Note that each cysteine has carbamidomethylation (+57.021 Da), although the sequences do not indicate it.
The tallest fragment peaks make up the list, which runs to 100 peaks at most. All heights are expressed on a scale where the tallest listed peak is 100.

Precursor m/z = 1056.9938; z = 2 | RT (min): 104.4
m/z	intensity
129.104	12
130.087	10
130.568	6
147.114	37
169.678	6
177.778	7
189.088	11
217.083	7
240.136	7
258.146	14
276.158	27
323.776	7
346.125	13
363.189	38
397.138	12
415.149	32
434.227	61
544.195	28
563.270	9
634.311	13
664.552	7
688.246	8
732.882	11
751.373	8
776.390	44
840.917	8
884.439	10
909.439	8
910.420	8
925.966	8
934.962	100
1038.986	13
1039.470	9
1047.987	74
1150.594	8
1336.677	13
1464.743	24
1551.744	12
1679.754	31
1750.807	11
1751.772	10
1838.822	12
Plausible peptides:
1. [+42.0106]-SDTSESGAGLTRFQAEASEK: firm, 99%
Modifications: acetylation on the N-terminus; Formula: C86H137N25O37; Theoretical neutral mass: 2111.9607 Da; Error: +5.8 ppm; Protein: Melanoma-associated antigen D2 (MAGED2, Q9UNF1); Protein positions: 2-21; Order not shown by the fragments: S1-D2, G7-A8, G9-R12, F13-Q14
Peak assignments:
147.11	y1
276.16	y2
363.19	y3
434.23	y4
563.27	y5
634.31	y6
909.44	y8
1336.68	y12
1464.74	y14
732.88	y14^2
776.39	y15^2
840.92	y16^2
884.44	y17^2
934.96	y18^2
346.13	b3
1679.75	b16
1750.81	b17
129.10	y1-H2O
130.09	y1-NH3
258.15	y2-H2O
925.97	y18-H2O^2
415.15	b4-H2O
544.20	b5-H2O
688.25	b7-H2O
910.42	b18-H2O^2
217.08	a2
1047.99	precursor-H2O^2
189.09	int. TS

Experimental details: Biological source: Homo sapiens. Conditions of this sample: material: colorectal tissue, microdissected cells (FFPE); clinical group: adenoma. Peptides were generated by digestion with trypsin. Fragmentation was carried out by HCD.